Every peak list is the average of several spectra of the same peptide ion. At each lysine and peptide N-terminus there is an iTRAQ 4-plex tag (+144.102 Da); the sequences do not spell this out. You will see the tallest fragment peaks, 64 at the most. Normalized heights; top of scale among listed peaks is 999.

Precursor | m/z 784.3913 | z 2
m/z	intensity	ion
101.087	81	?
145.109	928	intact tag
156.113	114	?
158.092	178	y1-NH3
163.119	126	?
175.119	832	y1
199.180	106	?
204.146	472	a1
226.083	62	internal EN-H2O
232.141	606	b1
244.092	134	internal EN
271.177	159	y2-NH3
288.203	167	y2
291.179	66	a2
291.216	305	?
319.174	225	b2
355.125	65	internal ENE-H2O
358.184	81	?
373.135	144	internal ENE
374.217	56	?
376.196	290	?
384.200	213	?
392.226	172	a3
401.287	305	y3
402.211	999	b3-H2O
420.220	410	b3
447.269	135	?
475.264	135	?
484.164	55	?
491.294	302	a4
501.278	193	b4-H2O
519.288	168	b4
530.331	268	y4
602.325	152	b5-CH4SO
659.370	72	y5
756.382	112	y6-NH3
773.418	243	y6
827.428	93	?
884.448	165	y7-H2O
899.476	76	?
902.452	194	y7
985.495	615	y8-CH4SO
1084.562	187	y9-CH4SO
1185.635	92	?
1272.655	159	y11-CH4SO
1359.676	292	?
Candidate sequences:
#1 SSTVM(ox)ENEEILR [firm, 99%]
PTMs: oxidation on M5; Molecular formula: C61[13C]3H110N17[15N]O25S; Theoretical neutral mass: 1566.7681 Da; Intensity explained: 80%; Bonds covered: 11 of 11; From protein: Ferredoxin-dependent glutamate synthase 1, chloroplastic/mitochondrial (GLU1, Q9ZNZ7); Residues: 543-554

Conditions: Species of origin: Arabidopsis thaliana. Acquired with HCD fragmentation.